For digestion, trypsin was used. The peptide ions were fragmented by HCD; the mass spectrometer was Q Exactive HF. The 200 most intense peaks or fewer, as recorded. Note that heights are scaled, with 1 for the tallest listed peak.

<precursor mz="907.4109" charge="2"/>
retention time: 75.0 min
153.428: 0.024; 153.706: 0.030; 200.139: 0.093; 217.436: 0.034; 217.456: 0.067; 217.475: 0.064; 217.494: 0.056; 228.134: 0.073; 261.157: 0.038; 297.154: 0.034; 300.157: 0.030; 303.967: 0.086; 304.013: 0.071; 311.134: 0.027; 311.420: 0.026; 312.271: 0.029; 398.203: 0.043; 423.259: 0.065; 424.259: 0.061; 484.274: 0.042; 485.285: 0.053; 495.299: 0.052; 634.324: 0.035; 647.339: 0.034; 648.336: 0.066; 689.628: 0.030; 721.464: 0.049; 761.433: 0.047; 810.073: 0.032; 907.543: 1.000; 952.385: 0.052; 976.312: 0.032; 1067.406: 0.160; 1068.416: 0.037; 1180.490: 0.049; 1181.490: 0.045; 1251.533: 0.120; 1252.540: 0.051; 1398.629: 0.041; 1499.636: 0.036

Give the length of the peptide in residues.
The peptide is 16 residues long.

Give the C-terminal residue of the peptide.
Lysine [K].

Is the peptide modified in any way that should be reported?
Yes, report carbamidomethylation on C12.

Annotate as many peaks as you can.
y2+ 261.157
y8+ 952.385
y9+ 1067.406
y10+ 1180.490
y11+ 1251.533
y12+ 1398.629
y13+ 1499.636
b2+ 228.134
b6+ 634.324
b3-H2O+ 297.154
b4-H2O+ 398.203
a2+ 200.139
AID internal 300.157
y9+ isotope 1068.416
y10+ isotope 1181.490
y11+ isotope 1252.540

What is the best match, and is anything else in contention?
NLSTFAIDGMDC(+57.02)EVNK (firm)

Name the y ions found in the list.
y2, y8, y9, y10, y11, y12 and y13.

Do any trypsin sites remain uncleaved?
None were missed.